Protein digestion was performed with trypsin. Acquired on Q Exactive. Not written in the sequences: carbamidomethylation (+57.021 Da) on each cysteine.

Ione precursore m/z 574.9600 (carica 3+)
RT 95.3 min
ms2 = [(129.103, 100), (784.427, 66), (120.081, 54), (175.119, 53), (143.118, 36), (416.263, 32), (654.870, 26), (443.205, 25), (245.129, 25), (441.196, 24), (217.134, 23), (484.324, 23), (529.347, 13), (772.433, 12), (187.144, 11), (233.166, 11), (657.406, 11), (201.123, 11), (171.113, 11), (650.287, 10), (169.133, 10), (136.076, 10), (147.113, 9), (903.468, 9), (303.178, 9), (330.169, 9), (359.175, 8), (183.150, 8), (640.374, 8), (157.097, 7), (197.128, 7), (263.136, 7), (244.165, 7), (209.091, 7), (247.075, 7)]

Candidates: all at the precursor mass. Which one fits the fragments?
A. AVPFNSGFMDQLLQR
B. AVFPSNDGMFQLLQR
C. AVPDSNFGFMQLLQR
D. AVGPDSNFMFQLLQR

Which one? A, AVPFNSGFMDQLLQR. Matched b and y fragment ions: 8 for A, 6 for B, 6 for C and 6 for D.

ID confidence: very strong
Ions assigned:
- 120.081: imm F
- 143.118: a2
- 171.113: b2
- 175.119: y1
- 303.178: y2
- 359.175: int PFN
- 416.263: y3
- 529.347: y4
- 640.374: y5-NH3
- 657.406: y5
- 772.433: y6
- 903.468: y7